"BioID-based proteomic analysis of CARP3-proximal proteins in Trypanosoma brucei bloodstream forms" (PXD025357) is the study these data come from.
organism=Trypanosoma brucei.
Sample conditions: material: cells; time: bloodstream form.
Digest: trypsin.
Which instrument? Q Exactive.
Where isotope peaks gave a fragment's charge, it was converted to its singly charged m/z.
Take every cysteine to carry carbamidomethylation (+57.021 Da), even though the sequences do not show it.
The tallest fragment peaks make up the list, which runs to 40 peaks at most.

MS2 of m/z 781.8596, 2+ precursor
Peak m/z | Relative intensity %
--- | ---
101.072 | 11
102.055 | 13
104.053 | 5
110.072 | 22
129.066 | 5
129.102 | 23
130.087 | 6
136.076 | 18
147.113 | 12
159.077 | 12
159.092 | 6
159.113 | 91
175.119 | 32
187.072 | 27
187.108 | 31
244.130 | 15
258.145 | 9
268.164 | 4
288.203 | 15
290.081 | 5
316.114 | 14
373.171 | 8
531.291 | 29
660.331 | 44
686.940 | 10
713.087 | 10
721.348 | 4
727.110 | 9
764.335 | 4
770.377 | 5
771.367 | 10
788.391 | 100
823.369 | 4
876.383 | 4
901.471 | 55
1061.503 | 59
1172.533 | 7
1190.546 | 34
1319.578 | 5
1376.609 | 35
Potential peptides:
- SVGEECIQENELR - 99%
Formula: C62H103N19O26S
Calculated mass: 1561.7042 Da
Mass error: +0.3 ppm
Backbone bonds with an ion: 10 of 12
Organism: Trypanosoma brucei
Observed mass: 1561.705 Da
Matched peaks: 101.072 Q immonium, 102.055 E immonium, 159.077 internal GE-CO, 159.113 a2, 175.119 y1, 187.072 internal GE, 187.108 b2, 244.130 b3, 288.203 y2, 290.081 internal EC, 316.114 internal GEE, 373.171 b4, 531.291 y4, 660.331 y5, 770.377 y6-H2O, 771.367 y6-NH3, 788.391 y6, 901.471 y7, 1061.503 y8, 1172.533 y9-H2O, 1190.546 y9, 1319.578 y10, 1376.609 y11